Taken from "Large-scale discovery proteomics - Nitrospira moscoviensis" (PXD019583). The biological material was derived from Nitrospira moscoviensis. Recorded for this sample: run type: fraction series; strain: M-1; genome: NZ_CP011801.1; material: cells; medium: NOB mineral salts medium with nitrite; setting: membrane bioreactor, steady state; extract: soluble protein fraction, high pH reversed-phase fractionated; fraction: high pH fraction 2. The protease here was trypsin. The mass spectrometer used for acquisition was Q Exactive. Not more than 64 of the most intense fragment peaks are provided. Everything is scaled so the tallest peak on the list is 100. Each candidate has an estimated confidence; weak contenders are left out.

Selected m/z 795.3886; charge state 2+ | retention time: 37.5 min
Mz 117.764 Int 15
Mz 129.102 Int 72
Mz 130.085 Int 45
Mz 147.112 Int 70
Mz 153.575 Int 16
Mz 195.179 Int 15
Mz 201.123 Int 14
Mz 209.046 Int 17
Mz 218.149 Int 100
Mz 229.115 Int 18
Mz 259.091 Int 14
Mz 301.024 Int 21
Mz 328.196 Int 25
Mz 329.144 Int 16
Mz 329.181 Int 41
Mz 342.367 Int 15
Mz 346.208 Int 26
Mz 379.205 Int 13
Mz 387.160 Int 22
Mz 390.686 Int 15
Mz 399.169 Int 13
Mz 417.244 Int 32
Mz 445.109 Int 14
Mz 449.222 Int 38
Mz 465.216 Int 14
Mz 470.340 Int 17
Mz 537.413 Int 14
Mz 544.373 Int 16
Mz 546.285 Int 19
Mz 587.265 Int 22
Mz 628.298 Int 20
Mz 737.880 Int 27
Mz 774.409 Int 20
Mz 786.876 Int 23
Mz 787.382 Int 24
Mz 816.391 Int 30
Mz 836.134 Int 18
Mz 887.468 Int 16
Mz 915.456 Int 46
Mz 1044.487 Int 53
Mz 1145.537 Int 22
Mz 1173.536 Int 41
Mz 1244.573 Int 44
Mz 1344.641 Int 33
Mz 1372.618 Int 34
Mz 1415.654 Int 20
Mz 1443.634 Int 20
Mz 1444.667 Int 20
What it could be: {"DRDLQSTVEEAQAK": 0.99}
Modified residues: none
Precursor error: -4.2 ppm
Backbone bonds with an ion: 10 of 13
Order not shown by the fragments: R2-D3, L4-Q5, S6-T7
Fragment matches: 129.102: y1-H2O, 130.085: y1-NH3, 147.112: y1, 201.123: y2-NH3, 218.149: y2, 229.115: int(DL), 259.091: int(EE), 328.196: y3-H2O, 329.144: int(EAQ), 329.181: y3-NH3, 346.208: y3, 387.160: b3, 417.244: y4, 449.222: b8-H2O++, 546.285: y5, 587.265: b10++, 628.298: b5, 737.880: y13++, 774.409: y7, 786.876: prec-NH3++, 787.382: prec-NH3++ iso1, 816.391: b7, 915.456: b8, 1044.487: b9, 1145.537: a10, 1173.536: b10, 1244.573: b11, 1344.641: a12, 1372.618: b12